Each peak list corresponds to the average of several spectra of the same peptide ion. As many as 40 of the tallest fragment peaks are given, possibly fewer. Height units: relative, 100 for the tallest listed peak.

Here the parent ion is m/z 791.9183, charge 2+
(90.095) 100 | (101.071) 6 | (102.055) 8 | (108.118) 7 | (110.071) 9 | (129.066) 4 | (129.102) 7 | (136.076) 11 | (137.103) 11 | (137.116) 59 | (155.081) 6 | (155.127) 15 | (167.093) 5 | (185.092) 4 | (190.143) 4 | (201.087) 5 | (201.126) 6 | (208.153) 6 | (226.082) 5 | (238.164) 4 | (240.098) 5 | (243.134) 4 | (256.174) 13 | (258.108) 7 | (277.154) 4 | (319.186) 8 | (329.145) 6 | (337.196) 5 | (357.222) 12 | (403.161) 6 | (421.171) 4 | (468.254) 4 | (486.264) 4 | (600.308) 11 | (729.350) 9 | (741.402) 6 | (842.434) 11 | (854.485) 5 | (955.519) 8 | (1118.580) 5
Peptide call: K[Label:13C(6)15N(2)]AEQYLLENETTK[Label:13C(6)15N(2)] (99%)
Molecular formula: C56[13C]12H111N13[15N]4O25 | Calculated mass: 1581.8221 Da | Explained intensity: 55% | Protein match: Aspartate aminotransferase (aspC, P00509) | Position in protein: 51-63 | Order not shown by the fragments: K1-A2
Fragment matches: 101.071 immonium Q, 102.055 immonium E, 136.076 immonium Y, 137.116 y1-H2O, 155.127 y1, 190.143 b2-H2O, 208.153 b2, 238.164 y2-H2O, 256.174 y2, 319.186 b3-H2O, 329.145 int(AEQ), 337.196 b3, 357.222 y3, 403.161 int(EQY-H2O), 421.171 int(EQY), 468.254 y4-H2O, 486.264 y4, 600.308 y5, 729.350 y6, 741.402 b6, 842.434 y7, 854.485 b7, 955.519 y8, 1118.580 y9

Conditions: The sample under study is from Escherichia coli. Method used for fragmentation: HCD.